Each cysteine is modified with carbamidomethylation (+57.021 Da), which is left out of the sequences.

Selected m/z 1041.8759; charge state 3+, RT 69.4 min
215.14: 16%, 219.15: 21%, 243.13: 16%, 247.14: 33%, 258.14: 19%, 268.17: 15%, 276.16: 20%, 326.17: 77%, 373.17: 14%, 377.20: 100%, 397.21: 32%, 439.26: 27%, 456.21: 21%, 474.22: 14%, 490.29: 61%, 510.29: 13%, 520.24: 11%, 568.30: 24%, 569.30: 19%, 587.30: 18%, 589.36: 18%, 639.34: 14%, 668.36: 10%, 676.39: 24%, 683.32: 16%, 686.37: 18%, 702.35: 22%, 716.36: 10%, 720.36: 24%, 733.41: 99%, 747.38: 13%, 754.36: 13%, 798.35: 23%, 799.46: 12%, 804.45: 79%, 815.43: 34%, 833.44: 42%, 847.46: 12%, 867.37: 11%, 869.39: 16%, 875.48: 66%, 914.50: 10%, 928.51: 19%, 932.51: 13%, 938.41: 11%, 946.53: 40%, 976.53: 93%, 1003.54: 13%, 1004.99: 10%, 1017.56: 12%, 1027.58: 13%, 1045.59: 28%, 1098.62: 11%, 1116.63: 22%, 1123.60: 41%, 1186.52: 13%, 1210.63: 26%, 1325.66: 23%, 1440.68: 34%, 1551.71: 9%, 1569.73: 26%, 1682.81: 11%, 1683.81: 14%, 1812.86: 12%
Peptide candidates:
#1 VFIGSDTILVAPVELEDDSFTAAGSVITEK	very strong, 99%
Modified residues: none | Chemical formula: C140H223N31O49 | Calculated mass: 3122.5911 Da | Mass error: +4.7 ppm | Share of listed intensity explained: 79% | Bonds covered: 21 of 29 | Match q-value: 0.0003 | Protein match: Bifunctional protein GlmU (glmU, B5Y8K8) | Position in protein: 389-418 | Species: Coprothermobacter proteolyticus | Residues the ladder does not order: V1-F2, I3-T7, P12-E14, E29-K30
Peak identities: 215.14 (int. TI), 219.15 (a2), 243.13 (int. EL), 247.14 (b2), 258.14 (y2-H2O), 268.17 (int. VAP), 276.16 (y2), 326.17 (int. PVE), 373.17 (int. IGSD), 377.20 (y3), 397.21 (int. APVE), 439.26 (int. PVEL), 490.29 (y4), 568.30 (int. PVELE), 589.36 (y5), 676.39 (y6), 683.32 (int. PVELED), 702.35 (b7-H2O), 720.36 (b7), 733.41 (y7), 804.45 (y8), 815.43 (b8-H2O), 833.44 (b8), 875.48 (y9), 928.51 (b9-H2O), 946.53 (b9), 976.53 (y10), 1027.58 (b10-H2O), 1045.59 (b10), 1098.62 (b11-H2O), 1116.63 (b11), 1123.60 (y11), 1210.63 (y12), 1325.66 (y13), 1440.68 (y14), 1551.71 (y15-H2O), 1569.73 (y15), 1682.81 (y16), 1683.81 (y16 13C)

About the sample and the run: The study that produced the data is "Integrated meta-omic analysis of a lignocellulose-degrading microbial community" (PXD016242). Conditions of this sample: organism: SEM1b microbial consortium (Ruminiclostridium thermocellum, Coprothermobacter proteolyticus, Methanothermobacter thermautotrophicus and others); material: cells from culture; medium: spruce cellulose medium; time: 23 h. The proteins had been digested by trypsin. The spectra come from Q Exactive, and fragmentation was by HCD.